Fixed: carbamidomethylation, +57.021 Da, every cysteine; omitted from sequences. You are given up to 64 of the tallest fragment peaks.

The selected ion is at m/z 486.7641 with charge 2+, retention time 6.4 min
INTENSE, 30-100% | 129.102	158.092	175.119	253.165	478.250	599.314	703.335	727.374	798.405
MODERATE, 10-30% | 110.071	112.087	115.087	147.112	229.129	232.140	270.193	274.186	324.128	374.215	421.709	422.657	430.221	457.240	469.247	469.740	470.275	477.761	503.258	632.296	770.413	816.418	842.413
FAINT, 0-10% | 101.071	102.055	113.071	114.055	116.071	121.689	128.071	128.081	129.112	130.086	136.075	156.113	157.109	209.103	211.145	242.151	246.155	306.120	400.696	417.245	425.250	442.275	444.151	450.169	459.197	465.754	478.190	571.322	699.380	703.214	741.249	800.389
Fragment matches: 101.071 -> Imm-Q | 102.055 -> Imm-E | 112.087 -> Imm-R-NH3 | 129.112 -> Imm-R | 157.109 -> y1-H2O | 158.092 -> y1-NH3 | 175.119 -> y1 | 229.129 -> y2-NH3 | 246.155 -> y2 | 253.165 -> b2-NH3 | 270.193 -> b2 | 374.215 -> y3 | 421.709 -> y7-NH3++ | 430.221 -> y7++ | 442.275 -> a4 | 470.275 -> b4 | 477.761 -> parent-H2O++ | 478.250 -> parent-NH3++ | 503.258 -> y4 | 571.322 -> a5 | 599.314 -> b5 | 632.296 -> y5 | 699.380 -> a6 | 703.335 -> y6 | 727.374 -> b6 | 770.413 -> a7 | 798.405 -> b7 | 842.413 -> y7-NH3
Matches:
- LRAEEQAR (99%)
PTMs: none
Precursor mass error: -1.2 ppm
Matched intensity: 66%
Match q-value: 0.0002
Taxon: Marchantia polymorpha
Precursor neutral mass: 971.514 Da

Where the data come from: The sample was obtained from Marchantia polymorpha. Recorded for this sample: run type: fraction series; material: thallus with rhizoids; pooled conditions: Tak-1, Tak-2, Mpfer-1, Mpmri-1; extract: strong cation exchange fractionation; fraction: SCX fraction 8. Digestion was done with trypsin. Precursors were fragmented using HCD; instrument: Q Exactive Plus.